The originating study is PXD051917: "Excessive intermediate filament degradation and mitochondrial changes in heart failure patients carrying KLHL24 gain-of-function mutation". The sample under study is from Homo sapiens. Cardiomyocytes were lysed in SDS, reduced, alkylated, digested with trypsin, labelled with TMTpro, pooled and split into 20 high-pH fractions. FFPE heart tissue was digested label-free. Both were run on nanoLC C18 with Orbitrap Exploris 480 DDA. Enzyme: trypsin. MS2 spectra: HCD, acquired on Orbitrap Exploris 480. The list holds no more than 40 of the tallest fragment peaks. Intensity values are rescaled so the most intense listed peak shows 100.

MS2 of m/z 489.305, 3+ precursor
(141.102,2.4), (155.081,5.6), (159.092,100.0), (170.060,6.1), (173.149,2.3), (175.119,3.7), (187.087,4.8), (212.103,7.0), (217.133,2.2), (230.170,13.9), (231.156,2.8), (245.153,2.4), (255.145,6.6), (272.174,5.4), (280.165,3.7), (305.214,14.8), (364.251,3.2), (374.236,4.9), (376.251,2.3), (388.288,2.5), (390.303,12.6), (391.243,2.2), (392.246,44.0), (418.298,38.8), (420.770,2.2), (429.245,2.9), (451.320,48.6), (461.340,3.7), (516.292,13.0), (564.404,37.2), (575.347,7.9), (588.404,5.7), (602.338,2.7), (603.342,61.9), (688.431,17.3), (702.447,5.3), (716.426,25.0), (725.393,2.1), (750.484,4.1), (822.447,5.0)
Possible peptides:
  [+304.2071]-SPNLWLK[+304.2071], 0.99
Chemical formula: C57[13C]14H114N12[15N]4O16
Calculated mass: 1464.8950 Da
Cleavages seen: 5 of 6
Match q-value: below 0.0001
Organism: Homo sapiens
Precursor neutral mass: 1464.893 Da
Order not shown by the fragments: P2-N3
Assignments: {"immonium W": 159.092, "int PN": 212.103, "intact tag": 305.214, "a1": 364.251, "b1": 392.246, "y1": 451.320, "y2": 564.404, "a3": 575.347, "b3": 603.342, "a4": 688.431, "b4": 716.426, "y3": 750.484}